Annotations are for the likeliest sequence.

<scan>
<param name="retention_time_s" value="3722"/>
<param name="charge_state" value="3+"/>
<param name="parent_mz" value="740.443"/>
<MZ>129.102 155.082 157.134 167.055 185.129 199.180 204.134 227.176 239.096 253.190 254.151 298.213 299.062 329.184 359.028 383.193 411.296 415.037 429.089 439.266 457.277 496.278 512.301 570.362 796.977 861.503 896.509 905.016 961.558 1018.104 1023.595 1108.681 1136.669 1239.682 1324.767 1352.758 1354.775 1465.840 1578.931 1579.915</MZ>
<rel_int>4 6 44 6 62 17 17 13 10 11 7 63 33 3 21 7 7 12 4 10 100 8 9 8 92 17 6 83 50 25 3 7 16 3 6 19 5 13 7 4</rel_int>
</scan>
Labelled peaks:
y2	204.13
y5	457.28
y6	570.36
y15++	796.98
y16++	861.50
y17++	905.02
y18++	961.56
y19++	1018.10
b2	185.13
b3	298.21
b4	411.30
y1-H2O	129.10
y17-NH3++	896.51
a2	157.13
int(PG)	155.08
int(LL-CO)	199.18
int(LL)	227.18
int(PGV)	254.15
int(TVQ)	329.18
Likeliest peptide: ALLLSEPSLLRTVQQIPGVGK (90%)
Modified residues: none | Monoisotopic mass: 2218.3049 Da | Matched intensity: 74% | Bond coverage: 8 of 20 | Protein match: Fanconi anemia core complex-associated protein 24 (FAAP24, Q9BTP7) | Protein positions: 151-171

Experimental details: The sample was prepared from Homo sapiens. The proteins had been digested by trypsin. Fragmentation: HCD.